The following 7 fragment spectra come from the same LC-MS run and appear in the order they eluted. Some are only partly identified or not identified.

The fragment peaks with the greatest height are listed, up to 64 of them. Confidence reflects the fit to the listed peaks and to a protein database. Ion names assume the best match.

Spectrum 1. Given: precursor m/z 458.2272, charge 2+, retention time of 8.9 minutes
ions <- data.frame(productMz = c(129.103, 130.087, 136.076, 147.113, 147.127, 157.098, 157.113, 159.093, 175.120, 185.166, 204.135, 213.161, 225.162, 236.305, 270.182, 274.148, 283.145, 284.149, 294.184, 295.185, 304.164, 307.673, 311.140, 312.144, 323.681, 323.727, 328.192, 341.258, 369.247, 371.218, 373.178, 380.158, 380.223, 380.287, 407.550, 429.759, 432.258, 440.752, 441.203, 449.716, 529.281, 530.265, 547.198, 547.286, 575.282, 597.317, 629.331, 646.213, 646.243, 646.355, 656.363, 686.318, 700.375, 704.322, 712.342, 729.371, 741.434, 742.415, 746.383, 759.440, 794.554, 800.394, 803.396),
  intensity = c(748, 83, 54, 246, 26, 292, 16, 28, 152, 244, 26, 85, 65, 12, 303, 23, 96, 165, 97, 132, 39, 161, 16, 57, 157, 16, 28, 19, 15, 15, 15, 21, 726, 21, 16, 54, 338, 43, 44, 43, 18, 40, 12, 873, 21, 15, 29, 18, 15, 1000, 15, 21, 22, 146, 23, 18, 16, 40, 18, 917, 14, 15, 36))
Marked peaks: no assignments
Candidate sequences: not identified

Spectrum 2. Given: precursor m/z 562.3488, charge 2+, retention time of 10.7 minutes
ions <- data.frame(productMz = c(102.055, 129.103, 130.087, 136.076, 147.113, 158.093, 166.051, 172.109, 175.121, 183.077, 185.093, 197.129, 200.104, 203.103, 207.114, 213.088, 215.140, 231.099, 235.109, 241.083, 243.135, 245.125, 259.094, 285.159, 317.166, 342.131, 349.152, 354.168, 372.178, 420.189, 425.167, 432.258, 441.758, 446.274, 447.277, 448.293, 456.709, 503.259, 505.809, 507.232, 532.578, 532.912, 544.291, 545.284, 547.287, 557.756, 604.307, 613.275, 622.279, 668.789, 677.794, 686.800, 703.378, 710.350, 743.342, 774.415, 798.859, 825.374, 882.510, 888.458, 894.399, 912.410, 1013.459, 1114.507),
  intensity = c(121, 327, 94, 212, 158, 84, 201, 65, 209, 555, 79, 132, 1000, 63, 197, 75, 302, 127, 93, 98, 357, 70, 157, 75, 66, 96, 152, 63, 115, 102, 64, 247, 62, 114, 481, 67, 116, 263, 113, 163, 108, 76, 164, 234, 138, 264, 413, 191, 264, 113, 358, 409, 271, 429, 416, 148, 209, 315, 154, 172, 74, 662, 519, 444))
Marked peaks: 147.113 (y1); 882.510 (y8); 441.758 (y8++); 505.809 (y9++); 129.103 (y1-H2O); 130.087 (y1-NH3)
Candidate sequences:
1. IKGHIDTIVK (45%)
Likely interfering peptide: AYNAVTPSSGR/2 at m/z 561.78, with 175.121 (y1); 235.109 (b2); 349.152 (b3); 420.189 (b4); 503.259 (y5); 604.307 (y6); 703.378 (y7); 774.415 (y8); 888.458 (y9)

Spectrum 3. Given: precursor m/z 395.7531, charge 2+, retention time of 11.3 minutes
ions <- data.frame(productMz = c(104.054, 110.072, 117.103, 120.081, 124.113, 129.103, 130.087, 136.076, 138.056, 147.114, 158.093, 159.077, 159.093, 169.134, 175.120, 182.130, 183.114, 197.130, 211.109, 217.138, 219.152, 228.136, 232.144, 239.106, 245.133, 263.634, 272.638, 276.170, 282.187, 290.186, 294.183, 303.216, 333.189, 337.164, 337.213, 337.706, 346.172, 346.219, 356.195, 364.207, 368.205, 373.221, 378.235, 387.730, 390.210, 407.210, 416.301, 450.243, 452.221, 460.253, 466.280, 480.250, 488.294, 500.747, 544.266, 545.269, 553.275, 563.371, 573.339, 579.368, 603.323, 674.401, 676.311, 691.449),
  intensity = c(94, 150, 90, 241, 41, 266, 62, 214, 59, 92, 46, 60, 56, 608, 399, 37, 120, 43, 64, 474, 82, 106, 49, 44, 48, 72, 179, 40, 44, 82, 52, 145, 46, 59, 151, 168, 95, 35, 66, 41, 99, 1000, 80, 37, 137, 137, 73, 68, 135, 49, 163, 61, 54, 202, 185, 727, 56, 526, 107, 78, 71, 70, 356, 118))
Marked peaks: 147.114 (y1); 303.216 (y2); 416.301 (y3); 563.371 (y4); 282.187 (y4++); 346.219 (y6++); 228.136 (b3); 488.294 (b5); 130.087 (y1-NH3); 674.401 (y6-NH3); 337.706 (y6-NH3++); 129.103 (a2); 120.081 (imm F)
Candidate sequences:
1. VGAFLRK (60%)

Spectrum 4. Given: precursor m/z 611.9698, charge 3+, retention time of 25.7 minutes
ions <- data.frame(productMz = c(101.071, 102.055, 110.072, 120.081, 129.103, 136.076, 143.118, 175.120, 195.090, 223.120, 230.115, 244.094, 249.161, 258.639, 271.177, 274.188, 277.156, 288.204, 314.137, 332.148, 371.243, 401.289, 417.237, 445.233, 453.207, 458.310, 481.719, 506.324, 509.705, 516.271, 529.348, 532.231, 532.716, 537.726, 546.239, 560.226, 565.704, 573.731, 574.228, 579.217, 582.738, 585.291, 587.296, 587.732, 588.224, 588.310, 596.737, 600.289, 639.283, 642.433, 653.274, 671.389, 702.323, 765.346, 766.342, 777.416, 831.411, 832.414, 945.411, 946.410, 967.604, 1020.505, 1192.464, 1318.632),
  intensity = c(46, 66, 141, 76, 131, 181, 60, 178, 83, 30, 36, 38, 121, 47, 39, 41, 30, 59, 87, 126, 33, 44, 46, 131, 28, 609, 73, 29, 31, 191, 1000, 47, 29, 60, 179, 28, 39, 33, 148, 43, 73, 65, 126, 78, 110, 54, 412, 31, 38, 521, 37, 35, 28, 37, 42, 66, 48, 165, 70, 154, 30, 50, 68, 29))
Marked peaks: no assignments
Candidate sequences: not identified

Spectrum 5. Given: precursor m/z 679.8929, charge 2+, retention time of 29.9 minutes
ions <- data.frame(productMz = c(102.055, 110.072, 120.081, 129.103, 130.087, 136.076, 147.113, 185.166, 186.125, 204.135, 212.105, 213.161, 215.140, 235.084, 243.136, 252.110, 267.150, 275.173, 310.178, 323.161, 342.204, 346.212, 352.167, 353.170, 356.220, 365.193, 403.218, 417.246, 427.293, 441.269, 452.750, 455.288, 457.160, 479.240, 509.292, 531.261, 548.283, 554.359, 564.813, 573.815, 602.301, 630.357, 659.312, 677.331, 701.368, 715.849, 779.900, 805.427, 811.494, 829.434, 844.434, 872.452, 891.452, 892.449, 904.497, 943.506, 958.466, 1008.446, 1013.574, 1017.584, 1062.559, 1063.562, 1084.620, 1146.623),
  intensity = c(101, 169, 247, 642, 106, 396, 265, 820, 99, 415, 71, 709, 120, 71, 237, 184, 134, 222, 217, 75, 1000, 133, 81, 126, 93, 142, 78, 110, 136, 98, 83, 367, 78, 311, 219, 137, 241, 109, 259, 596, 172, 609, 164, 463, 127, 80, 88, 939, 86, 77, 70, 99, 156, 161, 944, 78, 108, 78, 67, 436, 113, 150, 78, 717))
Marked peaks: 147.113 (y1); 204.135 (y2); 275.173 (y3); 346.212 (y4); 417.246 (y5); 548.283 (y6); 677.331 (y7); 805.427 (y8); 403.218 (y8++); 904.497 (y9); 452.750 (y9++); 1017.584 (y10); 509.292 (y10++); 1146.623 (y11); 573.815 (y11++); 630.357 (y12++); 213.161 (b2); 342.204 (b3); 455.288 (b4); 554.359 (b5); 811.494 (b7); 1013.574 (b9); 1084.620 (b10); 129.103 (y1-H2O); 130.087 (y1-NH3); 186.125 (y2-H2O); 531.261 (y6-NH3); 564.813 (y11-H2O++); 185.166 (a2); 427.293 (a4); 215.140 (internal-LE-CO); 243.136 (internal-LE); 356.220 (internal-LEI); 102.055 (imm E)
Candidate sequences:
1. VLEIVKEMAAAGK (90%)

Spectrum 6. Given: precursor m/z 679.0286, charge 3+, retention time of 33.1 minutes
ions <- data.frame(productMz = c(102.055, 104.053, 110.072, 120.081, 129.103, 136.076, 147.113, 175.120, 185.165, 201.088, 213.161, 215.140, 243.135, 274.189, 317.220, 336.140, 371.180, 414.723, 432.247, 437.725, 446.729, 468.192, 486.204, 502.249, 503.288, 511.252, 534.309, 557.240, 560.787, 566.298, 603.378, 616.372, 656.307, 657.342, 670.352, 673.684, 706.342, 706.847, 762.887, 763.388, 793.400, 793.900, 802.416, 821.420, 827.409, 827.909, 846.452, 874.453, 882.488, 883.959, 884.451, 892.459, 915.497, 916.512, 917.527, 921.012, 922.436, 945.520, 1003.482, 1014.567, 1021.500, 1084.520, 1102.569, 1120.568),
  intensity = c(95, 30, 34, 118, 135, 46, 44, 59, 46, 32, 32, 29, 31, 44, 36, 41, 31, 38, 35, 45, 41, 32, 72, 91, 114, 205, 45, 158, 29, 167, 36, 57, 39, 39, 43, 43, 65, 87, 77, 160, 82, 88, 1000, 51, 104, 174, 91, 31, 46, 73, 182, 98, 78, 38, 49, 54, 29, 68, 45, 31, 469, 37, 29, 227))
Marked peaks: no assignments
Candidate sequences: no reliable match

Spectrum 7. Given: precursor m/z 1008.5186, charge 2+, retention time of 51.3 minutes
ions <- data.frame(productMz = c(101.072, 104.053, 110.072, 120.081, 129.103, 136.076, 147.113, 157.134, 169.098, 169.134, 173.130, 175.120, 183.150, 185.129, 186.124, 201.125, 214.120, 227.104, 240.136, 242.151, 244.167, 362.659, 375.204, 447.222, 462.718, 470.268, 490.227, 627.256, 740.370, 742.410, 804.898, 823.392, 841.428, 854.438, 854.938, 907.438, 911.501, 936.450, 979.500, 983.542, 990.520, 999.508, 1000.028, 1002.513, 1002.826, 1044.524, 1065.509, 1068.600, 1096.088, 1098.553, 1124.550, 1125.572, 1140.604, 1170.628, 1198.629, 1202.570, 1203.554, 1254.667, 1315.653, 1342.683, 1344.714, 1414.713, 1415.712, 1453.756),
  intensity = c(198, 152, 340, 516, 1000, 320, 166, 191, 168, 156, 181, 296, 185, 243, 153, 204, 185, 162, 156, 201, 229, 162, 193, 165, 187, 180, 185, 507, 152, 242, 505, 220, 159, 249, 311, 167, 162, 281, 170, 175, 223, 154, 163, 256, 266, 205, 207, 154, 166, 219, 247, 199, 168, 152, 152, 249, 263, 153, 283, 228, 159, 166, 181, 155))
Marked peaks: no assignments
Candidate sequences: no reliable match

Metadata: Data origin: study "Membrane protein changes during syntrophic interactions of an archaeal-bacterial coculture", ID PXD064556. The study covers Nitratidesulfovibrio vulgaris str. Hildenborough and Methanococcus maripaludis S2. Recorded for this sample: material: whole cells; medium: CCMA medium, anaerobic, 37 °C; time: stationary phase. Digestion: trypsin. The instrument was Orbitrap Exploris 480, and the fragmentation method was HCD.